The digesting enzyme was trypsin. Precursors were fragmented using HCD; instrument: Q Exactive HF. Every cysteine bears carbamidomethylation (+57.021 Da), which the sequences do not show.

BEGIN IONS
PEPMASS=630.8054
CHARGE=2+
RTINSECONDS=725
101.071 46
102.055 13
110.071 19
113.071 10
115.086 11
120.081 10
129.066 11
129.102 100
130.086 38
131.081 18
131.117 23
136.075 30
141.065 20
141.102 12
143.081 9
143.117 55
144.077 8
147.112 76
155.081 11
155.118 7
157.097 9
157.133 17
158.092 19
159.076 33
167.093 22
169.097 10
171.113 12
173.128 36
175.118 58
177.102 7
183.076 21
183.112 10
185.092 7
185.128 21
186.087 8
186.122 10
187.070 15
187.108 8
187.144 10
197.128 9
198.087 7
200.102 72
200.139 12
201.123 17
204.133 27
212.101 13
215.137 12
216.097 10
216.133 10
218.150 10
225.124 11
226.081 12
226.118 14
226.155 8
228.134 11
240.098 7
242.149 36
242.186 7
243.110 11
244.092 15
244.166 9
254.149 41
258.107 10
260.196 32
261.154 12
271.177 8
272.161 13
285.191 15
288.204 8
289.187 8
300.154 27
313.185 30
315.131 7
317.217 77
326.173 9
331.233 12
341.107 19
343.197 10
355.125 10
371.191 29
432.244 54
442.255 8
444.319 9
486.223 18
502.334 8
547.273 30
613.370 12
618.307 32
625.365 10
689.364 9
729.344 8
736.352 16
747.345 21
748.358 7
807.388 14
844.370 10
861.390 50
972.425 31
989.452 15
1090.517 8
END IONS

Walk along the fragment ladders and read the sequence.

Precursor record: m/z 630.8054 | charge 2+ | neutral mass 1259.596 Da.

y series, read from the C-terminus, beginning at water plus a proton (19.018):
y1 147.112: +128.094 = K
y2 260.196: +113.084 = L/I
y3 317.217: +57.021 = G
y4 432.244: +115.027 = possibly D
y5 547.273: +115.029 = D
y6 618.307: +71.034 = A
y7 747.345: +129.038 = E
y8 861.390: +114.045 = N
y9 989.452: +128.062 = Q
From the last y ion to the intact peptide (MH+): 271.15 = an unassigned stretch

b ions read from the N-terminal end; the starting point is a proton (1.007):
b2 159.076: +158.069 = maybe A + S, or G + T; order not shown
b3 272.161: +113.085 = L/I

Result: [158.069]LQNEAD[115.027]GLK, incomplete where a mass is shown. L = Leu or Ile.

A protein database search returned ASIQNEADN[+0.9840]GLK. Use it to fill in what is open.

158.069 Da is AS, whose residues add up to 158.069.
115.027 Da is N[+0.9840], whose residues add up to 115.027.
Peptide mass: 1259.599 Da (calculated).

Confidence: 99%
Fragment annotation: {"Imm-Q": 101.071, "Imm-E": 102.055, "y1-H2O": 129.102, "y1-NH3": 130.086, "a2": 131.081, "b2-H2O": 141.065, "y1": 147.112, "b2": 159.076, "y2-H2O": 242.186, "a3": 244.166, "b3-H2O": 254.149, "y2": 260.196, "b3": 272.161, "NEA internal": 315.131, "y3": 317.217, "y4": 432.244, "y9-H2O²⁺": 486.223, "y5": 547.273, "y6": 618.307, "y7-H2O": 729.344, "y7": 747.345, "y8-NH3": 844.370, "y8": 861.390, "y9-NH3": 972.425, "y9": 989.452}